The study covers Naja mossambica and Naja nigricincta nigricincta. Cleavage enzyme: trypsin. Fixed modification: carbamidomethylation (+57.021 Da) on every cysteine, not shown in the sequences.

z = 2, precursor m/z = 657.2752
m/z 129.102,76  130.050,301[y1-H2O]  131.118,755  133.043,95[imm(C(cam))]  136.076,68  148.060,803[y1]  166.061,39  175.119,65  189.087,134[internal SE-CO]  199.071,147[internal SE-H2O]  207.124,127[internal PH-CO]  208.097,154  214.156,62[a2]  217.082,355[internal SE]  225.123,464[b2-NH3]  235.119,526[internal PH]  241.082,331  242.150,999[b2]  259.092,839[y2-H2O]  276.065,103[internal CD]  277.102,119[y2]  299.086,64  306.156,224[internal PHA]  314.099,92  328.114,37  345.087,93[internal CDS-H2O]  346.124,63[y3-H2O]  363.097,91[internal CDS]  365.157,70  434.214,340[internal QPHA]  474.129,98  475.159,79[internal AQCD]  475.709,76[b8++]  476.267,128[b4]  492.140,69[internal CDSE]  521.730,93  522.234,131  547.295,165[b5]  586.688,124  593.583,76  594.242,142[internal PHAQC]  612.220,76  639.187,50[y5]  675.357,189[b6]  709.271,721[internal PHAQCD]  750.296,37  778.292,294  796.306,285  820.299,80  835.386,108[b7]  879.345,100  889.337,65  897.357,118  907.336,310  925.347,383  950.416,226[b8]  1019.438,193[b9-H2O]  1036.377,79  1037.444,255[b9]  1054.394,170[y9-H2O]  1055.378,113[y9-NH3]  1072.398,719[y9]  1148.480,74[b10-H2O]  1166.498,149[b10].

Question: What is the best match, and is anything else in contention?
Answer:
1) LQPHAQCDSEE (prob. 99%)

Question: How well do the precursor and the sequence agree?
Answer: The calculated m/z is 657.2750, so the error is +0.4 ppm.

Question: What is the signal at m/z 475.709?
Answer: The signal at m/z 475.709 corresponds to b8++, namely the first 8 residues (LQPHAQCD), charge 2+.

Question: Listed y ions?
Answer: y1, y2, y5 and y9.

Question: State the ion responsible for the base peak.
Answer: Ion b2 is the peak at m/z 242.150: the first 2 residues (LQ), charge 1+.